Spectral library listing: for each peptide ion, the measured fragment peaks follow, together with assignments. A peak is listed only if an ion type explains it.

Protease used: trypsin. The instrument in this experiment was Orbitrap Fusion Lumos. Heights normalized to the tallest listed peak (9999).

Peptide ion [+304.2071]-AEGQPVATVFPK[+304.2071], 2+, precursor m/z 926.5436
- mz=305.214 | i=672 | assignment=tag ion
- mz=315.132 | i=136 | assignment=internal-EGQ
- mz=348.257 | i=301 | assignment=a1
- mz=369.213 | i=243 | assignment=internal-PVAT
- mz=376.251 | i=1489 | assignment=b1
- mz=451.319 | i=1035 | assignment=y1
- mz=468.280 | i=197 | assignment=internal-PVATV
- mz=477.300 | i=187 | assignment=a2
- mz=505.295 | i=1567 | assignment=b2
- mz=548.372 | i=9999 | assignment=y2
- mz=562.316 | i=1241 | assignment=b3
- mz=615.350 | i=350 | assignment=internal-PVATVF
- mz=662.379 | i=1758 | assignment=a4
- mz=677.430 | i=212 | assignment=y3-H2O
- mz=690.373 | i=8446 | assignment=b4
- mz=695.440 | i=4531 | assignment=y3
- mz=777.485 | i=159 | assignment=y4-NH3
- mz=787.427 | i=411 | assignment=b5
- mz=794.508 | i=753 | assignment=y4
- mz=858.498 | i=779 | assignment=a6
- mz=877.548 | i=132 | assignment=y5-H2O
- mz=886.494 | i=2243 | assignment=b6
- mz=895.555 | i=1265 | assignment=y5
- mz=917.540 | i=482 | assignment=prec-H2O++
- mz=957.532 | i=1938 | assignment=b7
- mz=966.594 | i=1311 | assignment=y6
- mz=1030.581 | i=187 | assignment=a8
- mz=1040.565 | i=831 | assignment=b8-H2O
- mz=1058.577 | i=1738 | assignment=b8
- mz=1065.671 | i=159 | assignment=y7
- mz=1139.634 | i=1227 | assignment=b9-H2O
- mz=1157.647 | i=1557 | assignment=b9
- mz=1162.714 | i=1798 | assignment=y8
- mz=1272.753 | i=139 | assignment=y9-H2O
- mz=1276.717 | i=296 | assignment=a10
- mz=1286.698 | i=200 | assignment=b10-H2O
- mz=1304.715 | i=1847 | assignment=b10
- mz=1347.802 | i=153 | assignment=y10
Match probability: 99%

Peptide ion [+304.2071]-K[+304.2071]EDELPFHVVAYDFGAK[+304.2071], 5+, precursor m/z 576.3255
- mz=110.071 | i=2773 | assignment=imm H
- mz=120.080 | i=5288 | assignment=imm F
- mz=136.075 | i=638 | assignment=imm Y
- mz=205.097 | i=238 | assignment=internal-FG
- mz=209.139 | i=163 | assignment=internal-HV-CO
- mz=226.163 | i=129 | assignment=y1++
- mz=235.107 | i=354 | assignment=internal-AY
- mz=237.134 | i=153 | assignment=internal-HV
- mz=261.682 | i=788 | assignment=y2++
- mz=279.097 | i=162 | assignment=internal-YD
- mz=305.213 | i=502 | assignment=tag ion
- mz=350.134 | i=235 | assignment=internal-AYD
- mz=363.726 | i=157 | assignment=y4++
- mz=369.261 | i=175 | assignment=b1++
- mz=382.186 | i=244 | assignment=internal-PFH
- mz=433.782 | i=205 | assignment=b2++
- mz=451.319 | i=9887 | assignment=y1
- mz=481.252 | i=146 | assignment=internal-PFHV
- mz=491.296 | i=913 | assignment=b3++
- mz=522.356 | i=2802 | assignment=y2
- mz=535.635 | i=8368 | assignment=b8+++
- mz=555.817 | i=2281 | assignment=b4++
- mz=568.657 | i=5258 | assignment=b9+++
- mz=579.377 | i=3423 | assignment=y3
- mz=601.680 | i=3628 | assignment=b10+++
- mz=612.359 | i=4533 | assignment=b5++
- mz=625.359 | i=2771 | assignment=b11+++
- mz=660.885 | i=1282 | assignment=b6++
- mz=718.055 | i=3549 | assignment=b13+++
- mz=734.419 | i=9999 | assignment=b7++
- mz=802.948 | i=1208 | assignment=b8++
- mz=852.481 | i=284 | assignment=b9++
- mz=1223.719 | i=120 | assignment=b5
Match probability: 99%

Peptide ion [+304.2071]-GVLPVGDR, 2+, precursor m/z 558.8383
- mz=175.119 | i=7902 | assignment=y1
- mz=254.149 | i=797 | assignment=internal-PVG
- mz=273.119 | i=624 | assignment=y2-NH3
- mz=305.214 | i=1507 | assignment=tag ion
- mz=330.140 | i=1864 | assignment=y3-NH3
- mz=347.166 | i=740 | assignment=y3
- mz=362.235 | i=1706 | assignment=b1
- mz=369.177 | i=1898 | assignment=internal-PVGD
- mz=429.208 | i=537 | assignment=y4-NH3
- mz=433.309 | i=1537 | assignment=a2
- mz=461.304 | i=5994 | assignment=b2
- mz=526.260 | i=4242 | assignment=y5-NH3
- mz=543.287 | i=4052 | assignment=y5
- mz=549.833 | i=1122 | assignment=prec-H2O++
- mz=574.388 | i=9999 | assignment=b3
- mz=639.342 | i=768 | assignment=y6-NH3
- mz=656.374 | i=1362 | assignment=y6
- mz=671.443 | i=559 | assignment=b4
- mz=742.514 | i=643 | assignment=a5
- mz=755.444 | i=582 | assignment=y7
- mz=770.509 | i=1620 | assignment=b5
- mz=942.555 | i=2337 | assignment=b7
Match probability: 99%

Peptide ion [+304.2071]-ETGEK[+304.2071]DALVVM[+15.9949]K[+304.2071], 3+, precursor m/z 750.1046
- mz=305.213 | i=941 | assignment=tag ion
- mz=406.260 | i=189 | assignment=a1
- mz=434.257 | i=907 | assignment=b1
- mz=451.320 | i=1676 | assignment=y1
- mz=534.356 | i=1472 | assignment=y2-CH4SO
- mz=535.305 | i=395 | assignment=b2
- mz=577.338 | i=385 | assignment=b5++
- mz=592.326 | i=207 | assignment=b3
- mz=598.357 | i=727 | assignment=y2
- mz=633.426 | i=1611 | assignment=y3-CH4SO
- mz=634.853 | i=3584 | assignment=b6++
- mz=670.371 | i=2468 | assignment=b7++
- mz=697.426 | i=829 | assignment=y3
- mz=726.912 | i=3491 | assignment=b8++
- mz=728.773 | i=9999 | assignment=prec-CH4SO+++
- mz=732.489 | i=1406 | assignment=y4-CH4SO
- mz=776.447 | i=3969 | assignment=b9++
- mz=825.982 | i=1420 | assignment=b10++
- mz=845.577 | i=463 | assignment=y5-CH4SO
- mz=857.504 | i=215 | assignment=y10++
- mz=916.612 | i=797 | assignment=y6-CH4SO
- mz=980.613 | i=356 | assignment=y6
- mz=1268.698 | i=306 | assignment=b6
- mz=1452.813 | i=449 | assignment=b8
- mz=1551.890 | i=615 | assignment=b9
- mz=1650.962 | i=362 | assignment=b10
Match probability: 99%